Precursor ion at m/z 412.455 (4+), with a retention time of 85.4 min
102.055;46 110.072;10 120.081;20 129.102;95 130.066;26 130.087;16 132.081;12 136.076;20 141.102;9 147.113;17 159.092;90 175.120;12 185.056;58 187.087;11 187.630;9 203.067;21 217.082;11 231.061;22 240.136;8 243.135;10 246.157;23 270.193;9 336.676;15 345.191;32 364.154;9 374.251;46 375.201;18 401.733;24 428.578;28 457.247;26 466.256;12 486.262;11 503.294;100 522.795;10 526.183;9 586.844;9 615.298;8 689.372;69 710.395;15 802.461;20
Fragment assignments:
y4	503.294
y1-H2O	129.102
immonium W	159.092
y5	689.372
y3	374.251
immonium E	102.055
y5^2+	345.191
y7-H2O^2+	457.247
y6^2+	401.733
b2	231.061
a2	203.067
y6	802.461
y1	147.113
y1-NH3	130.087
y5-NH3^2+	336.676
y7^2+	466.256
y4-NH3	486.262
y8^2+	522.795
LE internal	243.135
y9^2+	586.844
y3^2+	187.630
ID: DDDEKLELWEARK
How sure: 0.99
Formula: C71H111N19O26
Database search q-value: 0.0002
Protein's organism: Saccharomyces cerevisiae
Precursor neutral mass: 1645.791 Da

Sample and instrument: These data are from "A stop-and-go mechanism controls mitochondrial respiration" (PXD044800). organism=Saccharomyces cerevisiae. Conditions of this sample: material: mitochondria. Digestion protease: trypsin. Run on Orbitrap Exploris 480.